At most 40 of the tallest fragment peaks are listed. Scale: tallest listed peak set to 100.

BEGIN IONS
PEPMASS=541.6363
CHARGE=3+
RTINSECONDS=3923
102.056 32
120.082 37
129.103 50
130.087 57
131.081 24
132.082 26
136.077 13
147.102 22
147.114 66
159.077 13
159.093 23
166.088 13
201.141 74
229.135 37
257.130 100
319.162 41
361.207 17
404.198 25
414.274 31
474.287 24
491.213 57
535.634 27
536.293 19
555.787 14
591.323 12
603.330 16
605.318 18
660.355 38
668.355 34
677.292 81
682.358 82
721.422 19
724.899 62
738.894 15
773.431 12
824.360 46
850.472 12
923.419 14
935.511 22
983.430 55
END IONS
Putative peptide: no peptide assigned

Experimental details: Species of origin: Saccharomyces cerevisiae. Sample details: material: mitochondria; genotype: fmp40 deletion; method: Orbitrap Exploris 480, DDA positive mode. The sample was digested using trypsin. The spectra were recorded with HCD fragmentation.